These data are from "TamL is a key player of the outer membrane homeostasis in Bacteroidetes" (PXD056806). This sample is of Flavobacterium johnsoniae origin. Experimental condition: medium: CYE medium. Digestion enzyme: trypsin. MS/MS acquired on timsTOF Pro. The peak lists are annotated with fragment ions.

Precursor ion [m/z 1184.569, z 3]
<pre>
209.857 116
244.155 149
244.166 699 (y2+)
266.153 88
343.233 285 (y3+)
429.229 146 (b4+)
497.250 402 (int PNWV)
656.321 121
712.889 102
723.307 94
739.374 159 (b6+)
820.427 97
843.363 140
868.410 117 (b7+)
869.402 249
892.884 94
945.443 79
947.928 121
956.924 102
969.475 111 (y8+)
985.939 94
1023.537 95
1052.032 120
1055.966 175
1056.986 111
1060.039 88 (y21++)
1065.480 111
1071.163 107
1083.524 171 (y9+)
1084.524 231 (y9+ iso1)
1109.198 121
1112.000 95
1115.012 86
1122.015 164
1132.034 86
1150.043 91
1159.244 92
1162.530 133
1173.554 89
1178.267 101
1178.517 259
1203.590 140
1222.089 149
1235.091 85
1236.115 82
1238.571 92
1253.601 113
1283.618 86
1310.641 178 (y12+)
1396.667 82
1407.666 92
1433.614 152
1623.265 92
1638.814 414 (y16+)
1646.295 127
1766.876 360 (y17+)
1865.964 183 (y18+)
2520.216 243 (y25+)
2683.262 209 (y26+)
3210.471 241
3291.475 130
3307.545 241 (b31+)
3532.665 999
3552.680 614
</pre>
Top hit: DLLSFYEYDGDNGPVVQGSALGGLNNDPNWVPK picked at isotope +1
Probability correct: 70%
Runners-up: DLLSFYEYDGDN(+0.98)GPVVQGSALGGLNNDPNWVPK, probability 20%
A deamidated peptide is hard to tell from a heavier isotope of the unmodified one.
From protein: Elongation factor Tu (tuf, A5FIJ9)
Protein positions: 156-188
Organism: Flavobacterium johnsoniae
Precursor neutral mass: 3550.685 Da (M+1 peak)